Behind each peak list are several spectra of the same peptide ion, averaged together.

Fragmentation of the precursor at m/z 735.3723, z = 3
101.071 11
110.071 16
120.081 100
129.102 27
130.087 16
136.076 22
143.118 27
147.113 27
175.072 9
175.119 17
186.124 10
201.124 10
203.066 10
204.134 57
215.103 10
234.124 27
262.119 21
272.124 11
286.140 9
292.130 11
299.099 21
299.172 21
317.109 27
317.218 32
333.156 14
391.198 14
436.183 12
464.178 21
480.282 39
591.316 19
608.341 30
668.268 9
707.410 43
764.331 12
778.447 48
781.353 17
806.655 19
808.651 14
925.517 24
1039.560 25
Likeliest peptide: N[Deamidated]SNFFGLVDGLNFAVQYLGK
Probability correct: 90%
Also possible: NSN[Deamidated]FFGLVDGLNFAVQYLGK, probability 5%
The site of the modification is ambiguous.
Molecular formula: C103H150N24O30
Theoretical neutral mass: 2203.0950 Da
Explained intensity: 89%
Backbone bonds with an ion: 14 of 19
Source protein: Outer membrane porin F (ompF, P02931)
Taxon: Escherichia coli
Residues the ladder does not order: N1-S2, F5-G6, V8-L11
Peak annotations (top candidate):
101.071 imm. Q
120.081 imm. F
129.102 y1-H2O+
130.087 y1-NH3+
136.076 imm. Y
147.113 y1+
175.072 a2+
186.124 y2-H2O+
203.066 b2+
204.134 y2+
215.103 int VD
234.124 int NF-CO
262.119 int NF
272.124 int VDG
286.140 int DGL
292.130 int QY
299.099 b3-H2O+
299.172 int AVQ
317.109 b3+
317.218 y3+
333.156 int NFA
391.198 int VQY
436.183 a4+
464.178 b4+
480.282 y4+
591.316 y5-NH3+
608.341 y5+
668.268 b6+
707.410 y6+
764.331 b7-NH3+
778.447 y7+
781.353 b7+
925.517 y8+
1039.560 y9+

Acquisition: Source organism: Escherichia coli. The fragmentation method was HCD.